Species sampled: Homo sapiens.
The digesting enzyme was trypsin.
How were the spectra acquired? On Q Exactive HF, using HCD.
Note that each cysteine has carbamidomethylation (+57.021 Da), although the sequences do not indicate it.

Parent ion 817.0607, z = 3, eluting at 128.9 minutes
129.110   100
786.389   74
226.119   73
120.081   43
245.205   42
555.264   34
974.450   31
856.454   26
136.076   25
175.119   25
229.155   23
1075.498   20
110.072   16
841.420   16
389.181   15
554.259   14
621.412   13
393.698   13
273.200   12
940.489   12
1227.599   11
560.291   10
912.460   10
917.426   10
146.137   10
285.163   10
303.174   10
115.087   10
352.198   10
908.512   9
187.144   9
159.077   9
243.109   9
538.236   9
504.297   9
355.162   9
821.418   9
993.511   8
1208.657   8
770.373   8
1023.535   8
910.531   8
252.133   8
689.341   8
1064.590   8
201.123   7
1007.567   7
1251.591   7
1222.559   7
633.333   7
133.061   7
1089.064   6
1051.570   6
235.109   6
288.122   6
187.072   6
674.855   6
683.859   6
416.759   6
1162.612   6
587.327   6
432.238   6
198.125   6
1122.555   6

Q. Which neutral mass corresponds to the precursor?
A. Neutral mass = 3 × (m/z − 1.00728) = 2448.160 Da.

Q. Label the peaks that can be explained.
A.
175.119: y1+
432.238: y3+
560.291: y4+
689.341: y5+
786.389: y6+
393.698: y6++
917.426: y7+
974.450: y8+
1075.498: y9+
1222.559: y10+
352.198: b3+
841.420: b8+
940.489: b9+
1227.599: b12+
1023.535: b10-H2O+
187.144: a2+
355.162: internal PEQ
110.072: H immonium
120.081: F immonium

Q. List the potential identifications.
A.
#1 TIHVGFDAVTGEFTGMPEQWAR, 99%

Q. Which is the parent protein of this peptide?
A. Serine/threonine-protein kinase PAK 1 (PAK1, Q13153), residues 84 to 105; number of other genes with the same peptide: 1.